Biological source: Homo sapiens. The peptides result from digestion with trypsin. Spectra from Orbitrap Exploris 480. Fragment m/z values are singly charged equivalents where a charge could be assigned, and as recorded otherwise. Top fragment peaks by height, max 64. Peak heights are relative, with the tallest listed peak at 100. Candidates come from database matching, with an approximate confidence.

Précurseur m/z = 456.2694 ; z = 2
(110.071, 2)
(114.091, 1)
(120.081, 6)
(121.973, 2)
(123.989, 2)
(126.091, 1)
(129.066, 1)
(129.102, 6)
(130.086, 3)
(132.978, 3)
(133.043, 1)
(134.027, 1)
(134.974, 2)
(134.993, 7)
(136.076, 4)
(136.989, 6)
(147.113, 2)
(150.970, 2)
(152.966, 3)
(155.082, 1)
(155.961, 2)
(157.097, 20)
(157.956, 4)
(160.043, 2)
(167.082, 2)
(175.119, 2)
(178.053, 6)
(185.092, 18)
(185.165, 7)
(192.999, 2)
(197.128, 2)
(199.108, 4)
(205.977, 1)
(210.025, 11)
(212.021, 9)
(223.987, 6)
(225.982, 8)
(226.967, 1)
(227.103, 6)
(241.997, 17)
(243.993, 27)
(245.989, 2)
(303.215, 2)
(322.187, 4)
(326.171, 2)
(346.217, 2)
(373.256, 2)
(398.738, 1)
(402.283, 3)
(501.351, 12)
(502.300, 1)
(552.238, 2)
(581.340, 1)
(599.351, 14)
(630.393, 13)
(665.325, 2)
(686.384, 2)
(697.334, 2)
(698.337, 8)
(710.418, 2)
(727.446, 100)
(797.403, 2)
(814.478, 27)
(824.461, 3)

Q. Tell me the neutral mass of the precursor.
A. M = (m/z − 1.00728) × 2 = 910.524 Da.

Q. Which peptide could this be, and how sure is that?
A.
- PSPEVVRK - almost certain, 99%

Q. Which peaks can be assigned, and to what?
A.
| m/z | ion |
|---|---|
| 147.113 | y1 |
| 303.215 | y2 |
| 402.283 | y3 |
| 501.351 | y4 |
| 630.393 | y5 |
| 727.446 | y6 |
| 814.478 | y7 |
| 185.092 | b2 |
| 129.102 | y1-H2O |
| 130.086 | y1-NH3 |
| 710.418 | y6-NH3 |
| 398.738 | y7-H2O++ |
| 167.082 | b2-H2O |
| 157.097 | a2 |
| 199.108 | internal PE-CO |
| 227.103 | internal PE |
| 326.171 | internal PEV |
| 581.340 | internal PEVVR |

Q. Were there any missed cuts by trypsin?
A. 1 left uncut: after R7.

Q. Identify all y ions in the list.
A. y1, y2, y3, y4, y5, y6 and y7.